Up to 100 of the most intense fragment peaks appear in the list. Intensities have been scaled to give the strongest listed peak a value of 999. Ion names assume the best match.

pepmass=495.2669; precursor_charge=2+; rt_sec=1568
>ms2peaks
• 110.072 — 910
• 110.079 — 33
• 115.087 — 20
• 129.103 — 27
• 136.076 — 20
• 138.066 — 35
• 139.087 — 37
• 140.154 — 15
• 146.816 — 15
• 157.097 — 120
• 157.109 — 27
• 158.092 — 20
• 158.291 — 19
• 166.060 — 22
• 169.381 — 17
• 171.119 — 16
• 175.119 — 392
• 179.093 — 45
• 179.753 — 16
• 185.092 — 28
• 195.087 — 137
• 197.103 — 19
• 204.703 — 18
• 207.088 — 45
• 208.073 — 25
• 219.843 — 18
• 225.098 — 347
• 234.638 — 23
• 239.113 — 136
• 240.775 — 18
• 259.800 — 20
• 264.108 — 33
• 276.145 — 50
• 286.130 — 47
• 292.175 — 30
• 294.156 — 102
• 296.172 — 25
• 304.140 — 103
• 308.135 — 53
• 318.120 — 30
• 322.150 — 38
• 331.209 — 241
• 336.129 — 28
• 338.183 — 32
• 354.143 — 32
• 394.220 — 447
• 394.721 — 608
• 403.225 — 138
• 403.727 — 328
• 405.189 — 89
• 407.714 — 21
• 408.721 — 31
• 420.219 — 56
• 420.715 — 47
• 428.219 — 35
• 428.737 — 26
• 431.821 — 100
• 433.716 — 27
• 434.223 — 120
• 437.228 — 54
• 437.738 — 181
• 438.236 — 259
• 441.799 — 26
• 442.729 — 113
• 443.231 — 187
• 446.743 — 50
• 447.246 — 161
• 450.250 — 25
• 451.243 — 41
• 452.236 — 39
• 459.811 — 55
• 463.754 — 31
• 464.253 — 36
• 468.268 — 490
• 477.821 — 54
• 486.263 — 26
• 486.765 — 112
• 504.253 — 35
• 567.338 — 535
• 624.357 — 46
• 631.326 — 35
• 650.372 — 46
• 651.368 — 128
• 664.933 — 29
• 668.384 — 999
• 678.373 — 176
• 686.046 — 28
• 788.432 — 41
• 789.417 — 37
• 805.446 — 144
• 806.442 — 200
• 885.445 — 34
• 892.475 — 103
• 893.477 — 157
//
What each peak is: y6 = 668.384 | immonium H = 110.072 | y5 = 567.338 | y4 = 468.268 | y7-H2O++ = 394.220 | y1 = 175.119 | internal-SH = 225.098 | y3 = 331.209 | y8-H2O++ = 437.738 | y7 = 805.446 | y7++ = 403.225 | internal-HG = 195.087 | internal-HT = 239.113 | a2 = 157.097 | y8 = 892.475 | b3-H2O = 304.140 | a3 = 294.156 | b4-H2O = 405.189 | y8++ = 446.743 | y6-H2O = 650.372 | internal-SH-H2O = 207.088 | y4-NH3 = 451.243 | b3 = 322.150 | b5-H2O = 504.253 | internal-HTV = 338.183 | b2 = 185.092 | y1-H2O = 157.109 | prec-H2O++ = 486.263 | y4++ = 234.638 | y1-NH3 = 158.092 | internal-SH-CO = 197.103
Matches:
1. PSHTVHGVR (firm)
Molecular formula: C42H68N16O12 | Monoisotopic mass: 988.5203 Da | Precursor error: -1.0 ppm | Taxon: Homo sapiens | Observed mass: 988.519 Da | Order taken from the database: G7-V8

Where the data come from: The analysed material came from Homo sapiens. Fragmentation was done with HCD.